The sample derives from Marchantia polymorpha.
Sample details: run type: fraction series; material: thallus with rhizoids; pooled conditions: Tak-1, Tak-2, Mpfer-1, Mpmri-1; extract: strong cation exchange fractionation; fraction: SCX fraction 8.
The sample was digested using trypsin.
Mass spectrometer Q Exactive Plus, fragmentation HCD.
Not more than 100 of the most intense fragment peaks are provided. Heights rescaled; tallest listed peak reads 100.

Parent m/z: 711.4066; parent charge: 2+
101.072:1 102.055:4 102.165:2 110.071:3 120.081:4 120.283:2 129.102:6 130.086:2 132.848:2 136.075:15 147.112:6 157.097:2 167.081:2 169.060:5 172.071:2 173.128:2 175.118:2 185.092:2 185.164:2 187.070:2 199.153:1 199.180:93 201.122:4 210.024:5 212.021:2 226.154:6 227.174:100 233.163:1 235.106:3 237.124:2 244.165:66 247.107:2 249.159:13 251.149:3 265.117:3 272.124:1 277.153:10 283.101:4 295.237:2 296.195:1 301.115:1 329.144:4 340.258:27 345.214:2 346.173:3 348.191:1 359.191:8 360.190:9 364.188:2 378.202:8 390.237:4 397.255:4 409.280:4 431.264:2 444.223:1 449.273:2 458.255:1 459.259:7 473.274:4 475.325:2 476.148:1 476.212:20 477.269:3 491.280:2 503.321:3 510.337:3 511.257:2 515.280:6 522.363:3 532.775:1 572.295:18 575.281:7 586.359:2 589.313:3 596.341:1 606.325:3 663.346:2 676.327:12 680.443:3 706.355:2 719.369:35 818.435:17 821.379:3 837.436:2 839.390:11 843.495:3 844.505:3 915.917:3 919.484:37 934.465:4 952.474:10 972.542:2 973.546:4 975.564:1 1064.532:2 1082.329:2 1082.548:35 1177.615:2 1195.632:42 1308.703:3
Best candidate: IILYTVFGGVDPK
Estimated confidence: secure, 99%
Other contenders: none found
PTMs: none
Precursor error: +1.4 ppm
Share of listed intensity explained: 77%
Cleavages seen: 12 of 12
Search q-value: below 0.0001
Neutral mass: 1420.799 Da
Labelled peaks:
immonium F: 120.081
y1-H2O: 129.102
y1-NH3: 130.086
immonium Y: 136.075
y1: 147.112
internal GV: 157.097
internal TV-CO: 173.128
a2: 199.180
internal TV: 201.122
y2-H2O: 226.154
b2: 227.174
internal YT-CO: 237.124
y2: 244.165
internal YT-H2O: 247.107
internal LY-CO: 249.159
internal YT: 265.117
internal GVD: 272.124
internal LY: 277.153
internal GGVD: 329.144
b3: 340.258
internal YTV-H2O: 346.173
internal TVF: 348.191
y3: 359.191
y7++: 360.190
internal YTV: 364.188
internal LYT: 378.202
internal ILY: 390.237
y4: 458.255
a4: 475.325
internal LYTV: 477.269
b4: 503.321
internal YTVF: 511.257
y5: 515.280
y10-H2O++: 532.775
y6: 572.295
b5-H2O: 586.359
y11-H2O++: 589.313
y7: 719.369
y8: 818.435
y9: 919.484
y10-H2O: 1064.532
y10: 1082.548
y11-H2O: 1177.615
y11: 1195.632
y12: 1308.703